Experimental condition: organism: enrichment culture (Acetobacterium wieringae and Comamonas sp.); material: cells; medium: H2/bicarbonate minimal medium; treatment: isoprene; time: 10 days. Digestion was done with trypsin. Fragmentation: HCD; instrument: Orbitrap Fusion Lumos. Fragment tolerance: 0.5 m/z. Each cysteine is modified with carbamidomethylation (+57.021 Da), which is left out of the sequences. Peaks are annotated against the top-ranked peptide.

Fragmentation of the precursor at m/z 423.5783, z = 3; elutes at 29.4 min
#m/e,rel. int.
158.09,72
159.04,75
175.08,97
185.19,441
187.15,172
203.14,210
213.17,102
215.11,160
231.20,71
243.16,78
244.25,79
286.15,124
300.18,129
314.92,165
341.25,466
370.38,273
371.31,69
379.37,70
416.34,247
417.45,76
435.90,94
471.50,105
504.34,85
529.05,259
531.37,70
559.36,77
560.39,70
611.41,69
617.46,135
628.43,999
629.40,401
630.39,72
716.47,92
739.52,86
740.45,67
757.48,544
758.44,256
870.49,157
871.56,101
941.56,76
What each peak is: 175.08 is y1 +R; 416.34 is y3 +KL; 531.37 is y4 +D; 628.43 is y5 +P; 314.92 is y5^2; 757.48 is y6 +E; 379.37 is y6^2; 870.49 is y7 +I; 435.90 is y7^2; 941.56 is y8 +A; 471.50 is y8^2; 529.05 is y9^2 +D; 213.17 is b2 +IV; 158.09 is y1-NH3; 611.41 is y5-NH3; 185.19 is a2; 300.18 is a3; 417.45 is y3 isotope; 629.40 is y5 isotope; 758.44 is y6 isotope; 871.56 is y7 isotope
Interpretation: IVDAIEPDKLR (0.99)
Calculated mass: 1267.7136 Da; Observed mass: 1267.713 Da; Order not shown by the fragments: I1-V2, K9-L10